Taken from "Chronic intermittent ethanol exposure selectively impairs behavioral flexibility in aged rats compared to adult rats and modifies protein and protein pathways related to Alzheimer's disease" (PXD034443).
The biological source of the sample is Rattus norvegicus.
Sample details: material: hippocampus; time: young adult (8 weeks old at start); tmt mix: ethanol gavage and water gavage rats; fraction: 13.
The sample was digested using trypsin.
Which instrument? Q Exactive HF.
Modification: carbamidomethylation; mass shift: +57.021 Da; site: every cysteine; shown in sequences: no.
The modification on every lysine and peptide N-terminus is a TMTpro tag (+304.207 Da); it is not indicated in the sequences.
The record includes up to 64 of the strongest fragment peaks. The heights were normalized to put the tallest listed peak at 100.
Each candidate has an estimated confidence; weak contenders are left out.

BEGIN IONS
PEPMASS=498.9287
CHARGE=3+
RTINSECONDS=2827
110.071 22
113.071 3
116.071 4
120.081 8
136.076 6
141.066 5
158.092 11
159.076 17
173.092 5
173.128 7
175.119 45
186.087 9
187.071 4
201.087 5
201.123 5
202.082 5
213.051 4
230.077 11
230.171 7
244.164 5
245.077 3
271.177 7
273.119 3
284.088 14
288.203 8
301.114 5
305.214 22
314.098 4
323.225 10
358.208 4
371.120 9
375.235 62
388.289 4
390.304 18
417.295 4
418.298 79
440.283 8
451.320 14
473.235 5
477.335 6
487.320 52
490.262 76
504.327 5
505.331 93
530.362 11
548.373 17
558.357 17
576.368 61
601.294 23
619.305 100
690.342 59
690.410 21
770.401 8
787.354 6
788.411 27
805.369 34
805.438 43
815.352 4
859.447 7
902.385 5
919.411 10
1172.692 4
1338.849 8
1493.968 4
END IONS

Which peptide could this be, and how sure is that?
LSANDAEDSLR - 0.99

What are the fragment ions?
y1 = 175.12, y2 = 288.20, y3 = 375.24, y4 = 490.26, y5 = 619.31, y6 = 690.34, y7 = 805.37, y8 = 919.41, b1 = 418.30, b2 = 505.33, b3 = 576.37, b4 = 690.41, b5 = 805.44, y1-NH3 = 158.09, y2-NH3 = 271.18, y3-NH3 = 358.21, y4-NH3 = 473.24, y5-H2O = 601.29, y7-H2O = 787.35, y8-NH3 = 902.39, b2-H2O = 487.32, b3-H2O = 558.36, b5-NH3 = 788.41, b6-NH3 = 859.45, a1 = 390.30, a2 = 477.34, a3 = 548.37, SA-H2O internal = 141.07, SA internal = 159.08, AE-CO internal = 173.09, SL-CO internal = 173.13, AN internal = 186.09, DA internal = 187.07, AE internal = 201.09, SL internal = 201.12, ND-CO internal = 202.08, ND internal = 230.08, ED internal = 245.08, SAN internal = 273.12, AND internal = 301.11, intact tag = 305.21

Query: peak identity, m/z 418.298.
m/z 418.298 is identified as b1, representing the first residue (L), charge 1+.